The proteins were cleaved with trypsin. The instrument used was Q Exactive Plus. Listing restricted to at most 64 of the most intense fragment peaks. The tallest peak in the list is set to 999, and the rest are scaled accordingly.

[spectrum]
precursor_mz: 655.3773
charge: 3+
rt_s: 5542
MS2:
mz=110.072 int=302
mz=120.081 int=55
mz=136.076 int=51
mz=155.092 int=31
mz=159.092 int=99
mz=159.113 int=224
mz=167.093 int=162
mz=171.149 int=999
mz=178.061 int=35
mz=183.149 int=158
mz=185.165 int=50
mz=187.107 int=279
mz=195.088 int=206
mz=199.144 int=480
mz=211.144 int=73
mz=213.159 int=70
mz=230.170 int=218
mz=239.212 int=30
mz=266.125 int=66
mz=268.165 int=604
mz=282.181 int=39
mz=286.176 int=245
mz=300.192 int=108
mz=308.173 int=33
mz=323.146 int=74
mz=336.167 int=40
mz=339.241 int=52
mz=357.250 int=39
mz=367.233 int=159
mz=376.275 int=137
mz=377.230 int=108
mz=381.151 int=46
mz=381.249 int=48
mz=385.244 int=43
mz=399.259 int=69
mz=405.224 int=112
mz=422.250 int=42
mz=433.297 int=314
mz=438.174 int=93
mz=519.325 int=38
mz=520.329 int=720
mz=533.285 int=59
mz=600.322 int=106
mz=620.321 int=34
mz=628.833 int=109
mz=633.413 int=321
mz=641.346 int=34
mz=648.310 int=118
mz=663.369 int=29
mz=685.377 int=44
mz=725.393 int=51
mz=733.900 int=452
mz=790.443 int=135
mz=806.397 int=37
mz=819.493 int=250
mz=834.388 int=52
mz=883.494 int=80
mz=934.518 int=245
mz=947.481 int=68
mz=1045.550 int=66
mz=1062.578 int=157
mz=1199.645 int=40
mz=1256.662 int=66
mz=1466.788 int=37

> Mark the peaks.
171.15 (a2); 520.33 (y3); 268.17 (b3-H2O); 199.14 (b2); 733.90 (y11++); 633.41 (y4); 433.30 (y2); 110.07 (Imm-H); 187.11 (internal VS); 819.49 (y5); 286.18 (b3); 934.52 (y6); 159.11 (internal VS-CO); 230.17 (cleaved tag); 195.09 (internal GH); 167.09 (internal GH-CO); 367.23 (b4-H2O); 183.15 (internal LP-CO); 1062.58 (y7); 376.28 (y1); 790.44 (y12++); 648.31 (internal PIGHQD); 405.22 (internal PIGH); 628.83 (y9++); 300.19 (internal SVL); 600.32 (y8++); 159.09 (Imm-W); 438.17 (internal GHQD); 883.49 (y14++); 323.15 (internal GHQ); 211.14 (internal LP); 213.16 (internal VL); 399.26 (internal VSVL); 266.13 (internal HQ); 1045.55 (y7-NH3); 1256.66 (y9); 533.29 (internal PIGHQ); 725.39 (y11-NH3++); 185.17 (internal VL-CO); 381.25 (internal LPIG); 381.15 (internal HQD); 685.38 (y10++); 385.24 (b4); 1199.65 (y8); 282.18 (internal SVL-H2O); 357.25 (a4); 1466.79 (y11); 620.32 (y9-NH3++); 308.17 (internal IGH)

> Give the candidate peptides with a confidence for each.
- VVSVLPIGHQDWLSGK(+229.16) (99%)

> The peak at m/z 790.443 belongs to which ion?
The peak at m/z 790.443 belongs to y12++, i.e. the last 12 residues (LPIGHQDWLSGK), charge 2+.

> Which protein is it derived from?
Ig-like domain-containing protein (A0A8I3P3U9), residues 325 to 340; the same sequence is also encoded elsewhere (other genes: 6).

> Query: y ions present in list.
y1, y2, y3, y4, y5, y6, y7, y8, y9, y10, y11, y12 and y14.